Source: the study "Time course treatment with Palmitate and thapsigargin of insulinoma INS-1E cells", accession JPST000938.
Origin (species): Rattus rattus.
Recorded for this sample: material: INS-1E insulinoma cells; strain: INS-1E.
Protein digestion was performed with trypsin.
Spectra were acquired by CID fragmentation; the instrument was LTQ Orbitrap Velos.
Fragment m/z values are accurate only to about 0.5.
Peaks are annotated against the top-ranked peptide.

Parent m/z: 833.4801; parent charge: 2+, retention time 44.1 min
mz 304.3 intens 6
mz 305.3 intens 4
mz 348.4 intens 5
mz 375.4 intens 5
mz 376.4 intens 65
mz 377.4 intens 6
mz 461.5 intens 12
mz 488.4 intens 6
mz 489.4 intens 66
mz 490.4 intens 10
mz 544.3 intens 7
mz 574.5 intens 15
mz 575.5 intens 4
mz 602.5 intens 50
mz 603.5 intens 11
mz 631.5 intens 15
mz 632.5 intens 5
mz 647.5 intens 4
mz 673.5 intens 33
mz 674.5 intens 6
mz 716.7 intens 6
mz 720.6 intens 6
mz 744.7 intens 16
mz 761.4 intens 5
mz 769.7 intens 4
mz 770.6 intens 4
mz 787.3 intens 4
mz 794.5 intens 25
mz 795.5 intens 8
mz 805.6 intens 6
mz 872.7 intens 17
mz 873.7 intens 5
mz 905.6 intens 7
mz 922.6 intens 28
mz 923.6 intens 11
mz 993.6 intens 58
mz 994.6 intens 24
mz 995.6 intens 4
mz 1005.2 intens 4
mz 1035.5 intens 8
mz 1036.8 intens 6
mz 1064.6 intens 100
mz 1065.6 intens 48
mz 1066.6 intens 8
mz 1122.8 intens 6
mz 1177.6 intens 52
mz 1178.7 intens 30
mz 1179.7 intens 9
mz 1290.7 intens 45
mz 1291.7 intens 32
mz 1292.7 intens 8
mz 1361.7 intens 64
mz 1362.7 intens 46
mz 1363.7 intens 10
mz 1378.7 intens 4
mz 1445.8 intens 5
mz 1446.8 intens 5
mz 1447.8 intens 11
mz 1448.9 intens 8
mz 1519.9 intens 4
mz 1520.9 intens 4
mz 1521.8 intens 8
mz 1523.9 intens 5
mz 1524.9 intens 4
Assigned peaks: {"348.4": "a_1+", "376.4": "b_1+", "377.4": "b_1+ isotope", "461.5": "a_2+", "488.4": "y_9-H2O++", "489.4": "b_2+", "490.4": "b_2+ isotope", "544.3": "y_5+", "574.5": "a_3+", "602.5": "b_3+", "603.5": "b_3+ isotope", "631.5": "y_6+", "632.5": "y_6+ isotope", "673.5": "b_4+", "674.5": "b_4+ isotope", "716.7": "a_5+", "744.7": "b_5+", "794.5": "y_7+", "795.5": "y_7+ isotope", "872.7": "b_6+", "873.7": "b_6+ isotope", "905.6": "y_8-NH3+", "922.6": "y_8+", "923.6": "y_8+ isotope", "993.6": "y_9+", "994.6": "y_9+ isotope", "1064.6": "y_10+", "1065.6": "y_10+ isotope", "1122.8": "b_8+", "1177.6": "y_11+", "1178.7": "y_11+ isotope", "1290.7": "y_12+", "1291.7": "y_12+ isotope", "1378.7": "b_11+"}
Sequence: (itraq8)-ALIAAQYSGAQIR (secure)
Modified residues: an iTRAQ 8-plex tag on the N-terminus; Calculated monoisotopic mass: 1664.9517 Da; Precursor error: -3.6 ppm; Bonds covered: 9 of 12; Order taken from the database: G9-Q11, I12-R13